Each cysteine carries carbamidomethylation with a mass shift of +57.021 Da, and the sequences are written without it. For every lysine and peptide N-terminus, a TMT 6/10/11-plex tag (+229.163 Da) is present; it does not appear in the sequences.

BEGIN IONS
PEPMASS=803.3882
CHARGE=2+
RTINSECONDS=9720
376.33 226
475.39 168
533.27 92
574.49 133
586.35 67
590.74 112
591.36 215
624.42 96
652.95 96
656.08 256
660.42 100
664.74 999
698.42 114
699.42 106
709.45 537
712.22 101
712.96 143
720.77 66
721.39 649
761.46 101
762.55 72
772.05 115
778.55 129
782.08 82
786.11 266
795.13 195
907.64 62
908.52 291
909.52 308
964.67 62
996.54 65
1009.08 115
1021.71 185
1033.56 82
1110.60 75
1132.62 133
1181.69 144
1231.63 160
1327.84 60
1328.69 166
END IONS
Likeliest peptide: EEATTFSNAM[Oxidation]LF, favoured, 75%
Neutral mass: 1604.762 Da
Annotated peaks: 698.42 y6, 660.42 b4, 761.46 b5 +T, 908.52 b6 +F, 1327.84 b10

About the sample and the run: Taxon: Homo sapiens. Sample details: run type: fraction series; strain: Jurkat; material: cells; health: T-cell acute lymphoblastic leukemia cell line; time: 4 hours; tmt channels: vehicle (DMSO) x3, ALV1 1 µM, ALV2 1 µM; fraction: 21. Proteins were cut into peptides with trypsin. These are CID spectra acquired on Orbitrap Fusion Lumos. Fragments were measured at unit resolution, so match them within 0.5 m/z.